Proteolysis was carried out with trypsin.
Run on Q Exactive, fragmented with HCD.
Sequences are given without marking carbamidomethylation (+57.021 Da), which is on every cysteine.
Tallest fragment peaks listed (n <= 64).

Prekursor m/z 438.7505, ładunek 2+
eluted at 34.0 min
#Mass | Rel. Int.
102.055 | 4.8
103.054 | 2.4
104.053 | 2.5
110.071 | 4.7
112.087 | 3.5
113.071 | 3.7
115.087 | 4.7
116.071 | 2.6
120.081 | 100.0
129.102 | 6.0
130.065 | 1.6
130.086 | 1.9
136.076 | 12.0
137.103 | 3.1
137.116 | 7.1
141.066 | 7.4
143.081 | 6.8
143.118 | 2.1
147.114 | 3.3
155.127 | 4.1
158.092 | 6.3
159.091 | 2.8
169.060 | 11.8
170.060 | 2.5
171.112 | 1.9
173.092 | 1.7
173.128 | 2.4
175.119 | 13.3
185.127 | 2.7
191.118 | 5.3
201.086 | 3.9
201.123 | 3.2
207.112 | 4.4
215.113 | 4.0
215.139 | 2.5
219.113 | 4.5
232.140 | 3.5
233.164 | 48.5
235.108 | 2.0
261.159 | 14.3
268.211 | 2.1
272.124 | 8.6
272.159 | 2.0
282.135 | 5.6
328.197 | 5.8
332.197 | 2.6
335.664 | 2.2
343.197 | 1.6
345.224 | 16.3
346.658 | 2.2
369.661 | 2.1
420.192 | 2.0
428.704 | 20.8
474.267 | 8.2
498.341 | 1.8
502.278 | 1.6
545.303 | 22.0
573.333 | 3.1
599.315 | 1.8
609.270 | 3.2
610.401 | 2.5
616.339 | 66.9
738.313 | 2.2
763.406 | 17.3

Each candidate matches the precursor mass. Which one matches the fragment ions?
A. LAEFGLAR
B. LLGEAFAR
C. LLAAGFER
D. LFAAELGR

Option D, LFAAELGR. The matched b and y ions number 3 for A, 2 for B, 3 for C and 9 for D.

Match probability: 99%
Annotated peaks: 102.06 -> immonium E | 112.09 -> immonium R-NH3 | 115.09 -> internal-AA-CO | 120.08 -> immonium F | 143.08 -> internal-AA | 143.12 -> internal-LG-CO | 158.09 -> y1-NH3 | 171.11 -> internal-LG | 173.09 -> internal-AE-CO | 175.12 -> y1 | 191.12 -> internal-FA-CO | 201.09 -> internal-AE | 215.11 -> y2-NH3 | 219.11 -> internal-FA | 232.14 -> y2 | 233.16 -> a2 | 261.16 -> b2 | 272.12 -> internal-AAE | 328.20 -> y3-NH3 | 332.20 -> b3 | 345.22 -> y3 | 474.27 -> y4 | 545.30 -> y5 | 599.32 -> y6-NH3 | 616.34 -> y6 | 763.41 -> y7